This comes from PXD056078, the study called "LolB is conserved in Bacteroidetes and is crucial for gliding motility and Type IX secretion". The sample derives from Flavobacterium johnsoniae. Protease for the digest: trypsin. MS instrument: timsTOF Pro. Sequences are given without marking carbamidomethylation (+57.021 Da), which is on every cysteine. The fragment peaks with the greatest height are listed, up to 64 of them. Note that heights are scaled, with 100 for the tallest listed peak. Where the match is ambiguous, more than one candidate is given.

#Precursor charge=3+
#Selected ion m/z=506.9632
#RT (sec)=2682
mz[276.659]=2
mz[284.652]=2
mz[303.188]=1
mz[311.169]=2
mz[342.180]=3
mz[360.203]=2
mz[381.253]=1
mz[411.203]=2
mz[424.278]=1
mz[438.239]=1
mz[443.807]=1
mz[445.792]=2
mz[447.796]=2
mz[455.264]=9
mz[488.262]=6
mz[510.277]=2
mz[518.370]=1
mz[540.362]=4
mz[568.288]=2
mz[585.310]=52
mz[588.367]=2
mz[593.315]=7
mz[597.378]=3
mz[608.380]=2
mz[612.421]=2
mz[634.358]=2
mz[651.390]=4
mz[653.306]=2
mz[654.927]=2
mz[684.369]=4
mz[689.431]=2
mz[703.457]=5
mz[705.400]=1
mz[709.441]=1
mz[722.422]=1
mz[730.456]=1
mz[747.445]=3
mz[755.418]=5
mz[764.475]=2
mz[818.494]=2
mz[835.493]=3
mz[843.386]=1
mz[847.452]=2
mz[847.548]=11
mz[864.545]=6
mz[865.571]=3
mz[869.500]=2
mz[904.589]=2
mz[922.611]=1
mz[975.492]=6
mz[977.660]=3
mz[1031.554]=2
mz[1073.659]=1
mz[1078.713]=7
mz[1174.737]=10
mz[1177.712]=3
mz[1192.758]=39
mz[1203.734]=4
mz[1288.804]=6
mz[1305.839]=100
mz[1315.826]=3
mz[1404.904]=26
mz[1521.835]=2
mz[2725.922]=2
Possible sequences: {"NLNIPVLAVPQNAR": "confident"}
Formula: C67H115N21O19
Precursor error: -0.0 ppm
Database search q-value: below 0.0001
Protein match: UspA domain protein (Fjoh_3232, A5FEX1)
Measured neutral mass: 1517.868 Da
Residues whose order the peaks leave open: N1-N3, P5-V6, N12-R14
Fragment annotation: 284.652 y5-NH3²⁺ | 342.180 b3 | 360.203 y3 | 381.253 int(PVLA) | 411.203 int(PQNA) | 438.239 b4-NH3 | 455.264 b4 | 488.262 y4 | 568.288 y5-NH3 | 585.310 y5 | 634.358 b6-NH3 | 651.390 b6 | 684.369 y6 | 747.445 b7-NH3 | 755.418 y7 | 764.475 b7 | 818.494 b8-NH3 | 835.493 b8 | 1177.712 y11
Looks chimeric with: LVLNTIPRPLLIR, charge 3, m/z 506.67; its peaks: 1078.713 y9 | 1192.758 y10 | 1305.839 y11 | 1404.904 y12